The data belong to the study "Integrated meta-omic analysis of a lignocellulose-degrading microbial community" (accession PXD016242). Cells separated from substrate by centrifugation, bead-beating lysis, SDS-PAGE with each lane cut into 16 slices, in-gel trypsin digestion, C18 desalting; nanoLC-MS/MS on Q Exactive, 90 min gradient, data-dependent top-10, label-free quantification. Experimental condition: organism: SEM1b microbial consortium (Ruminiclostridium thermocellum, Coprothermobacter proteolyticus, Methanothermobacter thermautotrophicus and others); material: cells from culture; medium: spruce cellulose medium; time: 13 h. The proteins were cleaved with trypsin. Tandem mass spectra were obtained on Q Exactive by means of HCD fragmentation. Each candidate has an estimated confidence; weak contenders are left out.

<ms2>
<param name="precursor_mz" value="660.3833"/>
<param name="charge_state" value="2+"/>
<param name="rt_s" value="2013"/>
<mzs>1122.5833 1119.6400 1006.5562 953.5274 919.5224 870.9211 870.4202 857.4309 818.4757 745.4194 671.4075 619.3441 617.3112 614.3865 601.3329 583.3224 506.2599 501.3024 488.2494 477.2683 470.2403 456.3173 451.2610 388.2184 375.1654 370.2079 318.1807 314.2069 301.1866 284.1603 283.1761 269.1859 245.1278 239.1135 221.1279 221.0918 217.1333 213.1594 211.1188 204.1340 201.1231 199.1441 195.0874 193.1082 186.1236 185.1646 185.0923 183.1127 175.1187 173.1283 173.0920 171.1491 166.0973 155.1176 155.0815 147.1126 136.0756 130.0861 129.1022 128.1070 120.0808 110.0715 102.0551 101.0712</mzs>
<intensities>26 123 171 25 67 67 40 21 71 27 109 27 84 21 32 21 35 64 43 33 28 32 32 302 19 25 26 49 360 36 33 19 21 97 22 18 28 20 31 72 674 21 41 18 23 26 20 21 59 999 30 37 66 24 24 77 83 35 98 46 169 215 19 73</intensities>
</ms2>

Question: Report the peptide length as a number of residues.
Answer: Residue count: 13.

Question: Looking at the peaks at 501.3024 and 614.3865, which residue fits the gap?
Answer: A difference of 113.0841 is observed; it matches leucine or isoleucine (L/I), residue mass 113.0841.

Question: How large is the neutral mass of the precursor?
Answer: First m/z − 1.00728, then × 2: 1318.752 Da.

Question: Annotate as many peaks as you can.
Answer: a(2) 173.1283 | b(2) 201.1231 | y(3) 301.1866 | y(4) 388.2184 | y(10) 1006.5562 | Imm-F 120.0808 | y(11) 1119.6400 | y(7) 671.4075 | y(1)-H2O 129.1022 | y(1) 147.1126 | y(2) 204.1340 | y(8) 818.4757 | y(9) 919.5224 | y(5) 501.3024 | b(3) 314.2069 | y(3)-NH3 284.1603 | y(1)-NH3 130.0861 | y(3)-H2O 283.1761 | y(9)-H2O^2+ 451.2610 | FGL internal 318.1807 | VI-CO internal 185.1646 | y(4)-H2O 370.2079 | PG internal 155.0815 | y(2)-H2O 186.1236 | b(2)-H2O 183.1127 | y(6) 614.3865 | SP internal 185.0923 | VI internal 213.1594

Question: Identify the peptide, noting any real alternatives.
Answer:
- TVISTFGLISPGK 99%

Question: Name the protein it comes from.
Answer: Glycosyl transferase group 1 (Cthe_3114, A3DK30, Acetivibrio thermocellus), residues 192 to 204 (shared; other genes: 1).

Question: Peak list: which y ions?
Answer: y1, y2, y3, y4, y5, y6, y7, y8, y9, y10 and y11.

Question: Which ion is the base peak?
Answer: mz=173.1283; ion=a(2); description=the first 2 residues (TV), charge 1+, minus CO